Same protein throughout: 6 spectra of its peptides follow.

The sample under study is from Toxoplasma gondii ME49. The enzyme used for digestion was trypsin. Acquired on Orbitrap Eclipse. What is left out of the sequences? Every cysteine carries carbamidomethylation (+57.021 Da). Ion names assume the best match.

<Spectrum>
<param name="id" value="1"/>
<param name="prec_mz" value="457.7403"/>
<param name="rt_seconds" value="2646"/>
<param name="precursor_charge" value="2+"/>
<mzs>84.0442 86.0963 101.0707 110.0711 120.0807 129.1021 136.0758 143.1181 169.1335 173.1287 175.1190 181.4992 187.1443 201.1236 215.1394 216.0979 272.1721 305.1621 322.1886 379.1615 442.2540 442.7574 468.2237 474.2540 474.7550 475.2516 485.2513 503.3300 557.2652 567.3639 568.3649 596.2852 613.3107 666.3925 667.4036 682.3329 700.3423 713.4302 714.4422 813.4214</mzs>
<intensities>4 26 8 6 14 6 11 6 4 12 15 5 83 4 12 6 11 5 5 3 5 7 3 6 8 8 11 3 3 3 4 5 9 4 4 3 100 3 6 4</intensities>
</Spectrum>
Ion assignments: [(175.1190, "y1"), (322.1886, "y2"), (485.2513, "y3"), (613.3107, "y4"), (700.3423, "y5"), (813.4214, "y6"), (215.1394, "b2"), (305.1621, "y2-17"), (468.2237, "y3-17"), (596.2852, "y4-17"), (682.3329, "y5-18"), (187.1443, "a2"), (173.1287, "internal LS-28"), (201.1236, "internal LS"), (216.0979, "internal SQ"), (379.1615, "internal SQY"), (84.0442, "immonium Q-17"), (86.0963, "immonium L/I"), (101.0707, "immonium Q"), (120.0807, "immonium F"), (136.0758, "immonium Y")]
Candidates, best first:
#1 TLSQYFR, probability 99%

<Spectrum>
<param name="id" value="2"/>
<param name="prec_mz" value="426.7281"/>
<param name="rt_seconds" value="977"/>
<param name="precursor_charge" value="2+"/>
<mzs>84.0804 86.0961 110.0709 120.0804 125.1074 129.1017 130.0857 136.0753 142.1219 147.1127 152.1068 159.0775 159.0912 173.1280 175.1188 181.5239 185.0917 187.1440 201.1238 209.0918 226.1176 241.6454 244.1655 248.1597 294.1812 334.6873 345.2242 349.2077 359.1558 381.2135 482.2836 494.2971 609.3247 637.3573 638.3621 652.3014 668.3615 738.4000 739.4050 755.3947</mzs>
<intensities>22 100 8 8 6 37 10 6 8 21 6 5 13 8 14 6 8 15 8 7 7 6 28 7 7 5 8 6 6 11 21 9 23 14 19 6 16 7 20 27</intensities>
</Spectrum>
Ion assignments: [(147.1127, "y1"), (294.1812, "y2"), (381.2135, "y3"), (494.2971, "y4"), (609.3247, "y5"), (359.1558, "b3"), (129.1017, "y1-18"), (130.0857, "y1-17"), (226.1176, "b2-18"), (84.0804, "immonium K-17"), (86.0961, "immonium L/I"), (120.0804, "immonium F")]
Candidates, best first:
#1 DKDISFK, probability 95%

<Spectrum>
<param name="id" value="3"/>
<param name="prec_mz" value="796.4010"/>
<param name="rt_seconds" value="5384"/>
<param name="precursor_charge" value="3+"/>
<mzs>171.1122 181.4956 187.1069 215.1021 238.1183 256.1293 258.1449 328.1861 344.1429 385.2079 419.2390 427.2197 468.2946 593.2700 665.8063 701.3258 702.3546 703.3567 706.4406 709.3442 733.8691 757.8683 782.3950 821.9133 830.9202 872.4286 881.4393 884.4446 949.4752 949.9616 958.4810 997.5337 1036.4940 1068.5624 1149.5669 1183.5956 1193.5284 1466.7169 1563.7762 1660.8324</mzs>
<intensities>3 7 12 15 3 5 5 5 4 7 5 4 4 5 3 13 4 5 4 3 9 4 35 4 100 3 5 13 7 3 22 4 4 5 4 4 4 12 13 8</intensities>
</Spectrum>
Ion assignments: [(468.2946, "y4"), (884.4446, "y8"), (997.5337, "y9"), (1068.5624, "y10"), (1183.5956, "y11"), (1466.7169, "y13"), (733.8691, "y13(2+)"), (1563.7762, "y14"), (782.3950, "y14(2+)"), (1660.8324, "y15"), (830.9202, "y15(2+)"), (881.4393, "y16(2+)"), (958.4810, "y18(2+)"), (215.1021, "b2"), (328.1861, "b3"), (385.2079, "b4"), (821.9133, "y15-18(2+)"), (872.4286, "y16-18(2+)"), (949.4752, "y18-18(2+)"), (949.9616, "y18-17(2+)"), (709.3442, "b8-18"), (187.1069, "a2"), (171.1122, "internal IG"), (238.1183, "internal PGT-18"), (256.1293, "internal PGT"), (258.1449, "internal IGS"), (593.2700, "internal PPPWD")]
Candidates, best first:
#1 DVIGSPGTPPPWDAISEEAHAIK, probability 99%

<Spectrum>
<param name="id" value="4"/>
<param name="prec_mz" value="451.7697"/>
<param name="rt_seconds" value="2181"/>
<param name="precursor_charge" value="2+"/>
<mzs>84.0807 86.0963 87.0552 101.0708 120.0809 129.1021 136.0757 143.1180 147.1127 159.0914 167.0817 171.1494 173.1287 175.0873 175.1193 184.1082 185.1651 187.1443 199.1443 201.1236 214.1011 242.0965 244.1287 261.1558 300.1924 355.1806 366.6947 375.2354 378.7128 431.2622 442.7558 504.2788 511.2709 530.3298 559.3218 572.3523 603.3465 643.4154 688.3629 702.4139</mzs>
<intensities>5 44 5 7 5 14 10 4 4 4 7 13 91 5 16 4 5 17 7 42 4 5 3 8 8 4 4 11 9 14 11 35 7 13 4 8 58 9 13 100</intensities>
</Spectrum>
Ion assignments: [(175.1193, "y1"), (375.2354, "y3"), (504.2788, "y4"), (603.3465, "y5"), (702.4139, "y6"), (201.1236, "b2"), (300.1924, "b3"), (244.1287, "y4-17(2+)"), (173.1287, "a2"), (171.1494, "internal VV-28"), (199.1443, "internal VV"), (86.0963, "immonium L/I")]
Candidates, best first:
#1 SIVVEVTR, probability 99%

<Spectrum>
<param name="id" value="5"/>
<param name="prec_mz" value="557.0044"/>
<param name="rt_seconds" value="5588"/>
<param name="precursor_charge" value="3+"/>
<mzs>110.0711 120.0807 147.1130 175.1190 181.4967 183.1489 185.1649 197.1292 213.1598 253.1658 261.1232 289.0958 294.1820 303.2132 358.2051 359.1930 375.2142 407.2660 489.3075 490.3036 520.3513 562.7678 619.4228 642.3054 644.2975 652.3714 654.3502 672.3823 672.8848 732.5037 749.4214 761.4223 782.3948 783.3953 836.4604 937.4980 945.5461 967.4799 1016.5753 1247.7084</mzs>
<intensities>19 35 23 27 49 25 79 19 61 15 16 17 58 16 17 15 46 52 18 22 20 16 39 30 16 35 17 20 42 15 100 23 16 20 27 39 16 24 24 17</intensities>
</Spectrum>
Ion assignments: [(147.1130, "y1"), (489.3075, "y4"), (652.3714, "y5"), (749.4214, "y6"), (375.2142, "y6(2+)"), (836.4604, "y7"), (937.4980, "y8"), (672.3823, "y12(2+)"), (213.1598, "b2"), (520.3513, "b5"), (619.4228, "b6"), (732.5037, "b7"), (358.2051, "y3-18"), (359.1930, "y3-17"), (185.1649, "a2"), (197.1292, "internal PV"), (261.1232, "internal PY"), (294.1820, "internal PPV"), (407.2660, "internal VLPP")]
Candidates, best first:
#1 IVLPPVITSPYLQTK, probability 99%

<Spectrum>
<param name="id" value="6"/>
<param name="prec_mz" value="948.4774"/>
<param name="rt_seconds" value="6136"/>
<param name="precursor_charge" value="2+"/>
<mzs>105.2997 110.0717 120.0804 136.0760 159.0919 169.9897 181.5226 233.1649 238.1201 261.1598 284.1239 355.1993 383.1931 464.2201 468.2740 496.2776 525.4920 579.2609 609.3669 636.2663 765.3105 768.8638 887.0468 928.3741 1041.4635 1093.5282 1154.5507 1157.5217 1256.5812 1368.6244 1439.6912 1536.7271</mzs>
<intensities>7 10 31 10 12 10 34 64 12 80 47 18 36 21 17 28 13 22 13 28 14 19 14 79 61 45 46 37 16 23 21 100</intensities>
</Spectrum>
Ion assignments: [(464.2201, "y4"), (636.2663, "y6"), (765.3105, "y7"), (928.3741, "y8"), (1041.4635, "y9"), (1154.5507, "y10"), (1368.6244, "y12"), (1439.6912, "y13"), (1536.7271, "y14"), (768.8638, "y14(2+)"), (261.1598, "b2"), (233.1649, "a2"), (284.1239, "internal PAD"), (383.1931, "internal VPAD"), (496.2776, "internal PADVL"), (609.3669, "internal PADVLI"), (120.0804, "immonium F"), (136.0760, "immonium Y")]
Candidates, best first:
#1 FLVPADVLIYEGDGMEK, probability 99%

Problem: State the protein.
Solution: Polo kinase (TGME49_252500, S8F7N5).

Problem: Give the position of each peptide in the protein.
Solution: TLSQYFR (173-179), DKDISFK (339-345), SIVVEVTR (367-374), DVIGSPGTPPPWDAISEEAHAIK (391-413), FLVPADVLIYEGDGMEK (429-445), IVLPPVITSPYLQTK (613-627).

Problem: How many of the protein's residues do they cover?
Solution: The sequence coverage is 77 of 697 residues, equal to 11%.